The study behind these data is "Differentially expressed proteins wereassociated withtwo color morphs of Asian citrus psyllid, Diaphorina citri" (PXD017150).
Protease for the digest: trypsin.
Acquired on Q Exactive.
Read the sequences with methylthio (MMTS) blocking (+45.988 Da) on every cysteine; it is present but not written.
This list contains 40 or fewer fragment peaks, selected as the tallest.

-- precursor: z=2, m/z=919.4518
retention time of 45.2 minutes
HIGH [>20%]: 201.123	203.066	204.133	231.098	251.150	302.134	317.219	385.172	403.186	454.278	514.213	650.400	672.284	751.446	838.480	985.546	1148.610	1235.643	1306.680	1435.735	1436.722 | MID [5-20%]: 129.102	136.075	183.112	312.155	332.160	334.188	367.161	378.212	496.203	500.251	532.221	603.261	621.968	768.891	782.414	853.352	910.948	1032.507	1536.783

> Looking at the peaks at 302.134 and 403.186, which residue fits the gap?
The match is threonine (T): gap 101.052, residue mass 101.048.

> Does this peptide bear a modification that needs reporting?
No, none to report.

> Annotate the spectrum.
ion	m/z
y6	650.400
y11	1235.643
y9	985.546
b3	302.134
y12	1306.680
y4	454.278
y8	838.480
y10	1148.610
b4-H2O	385.172
y3	317.219
b2	203.066
y2	204.133
b5-H2O	514.213
internal-TE	231.098
b4	403.186
internal-VT	201.123
y7	751.446
b7-H2O	672.284
internal-HL	251.150
y13	1435.735
immonium Y	136.075
y14	1536.783
b6	603.261
y1-H2O	129.102
b5	532.221
internal-PVH	334.188
internal-VT-H2O	183.112
parent-NH3++	910.948
b8	853.352
y14++	768.891

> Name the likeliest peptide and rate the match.
SDVTEASYFSTPVHLGK
Certainty: confident, 99%

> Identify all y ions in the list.
y2, y3, y4, y6, y7, y8, y9, y10, y11, y12, y13 and y14.

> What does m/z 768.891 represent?
m/z 768.891 is y14++: the last 14 residues (TEASYFSTPVHLGK), charge 2+.

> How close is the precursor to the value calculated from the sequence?
m/z calculated: 919.4520. Resulting error: -0.2 ppm.